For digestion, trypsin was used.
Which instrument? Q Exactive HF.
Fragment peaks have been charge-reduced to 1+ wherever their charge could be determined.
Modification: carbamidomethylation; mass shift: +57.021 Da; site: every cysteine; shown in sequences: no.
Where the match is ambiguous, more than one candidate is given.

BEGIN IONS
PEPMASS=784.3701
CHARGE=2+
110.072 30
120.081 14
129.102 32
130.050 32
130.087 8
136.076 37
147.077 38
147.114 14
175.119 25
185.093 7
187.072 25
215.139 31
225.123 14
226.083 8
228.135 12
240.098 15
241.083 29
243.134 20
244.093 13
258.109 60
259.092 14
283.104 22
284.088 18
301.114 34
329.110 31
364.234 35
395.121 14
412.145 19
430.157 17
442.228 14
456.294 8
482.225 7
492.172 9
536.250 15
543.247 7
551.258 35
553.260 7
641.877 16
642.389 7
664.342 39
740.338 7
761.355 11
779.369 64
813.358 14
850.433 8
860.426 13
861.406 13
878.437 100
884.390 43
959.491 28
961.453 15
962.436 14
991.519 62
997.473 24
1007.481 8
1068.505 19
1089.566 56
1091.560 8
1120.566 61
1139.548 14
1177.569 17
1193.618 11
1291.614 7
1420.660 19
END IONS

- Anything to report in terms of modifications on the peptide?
  No modification to report.

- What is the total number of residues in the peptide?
  Its length is 14 residues.

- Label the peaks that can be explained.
  147.114,y(1)
536.250,y(4)
813.358,y(6)
884.390,y(7)
997.473,y(8)
1068.505,y(9)
1139.548,y(10)
243.134,b(2)
129.102,y(1)-H2O
130.087,y(1)-NH3
225.123,b(2)-H2O
482.225,b(5)-H2O
553.260,b(6)-H2O
215.139,a(2)
136.076,imm. Y

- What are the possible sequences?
  ELGEAALANYTQCK, 0.90

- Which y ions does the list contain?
  y1, y4, y6, y7, y8, y9 and y10.

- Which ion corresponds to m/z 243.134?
  The signal at m/z 243.134 corresponds to b(2), namely the first 2 residues (EL), charge 1+.

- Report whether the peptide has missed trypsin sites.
  Zero.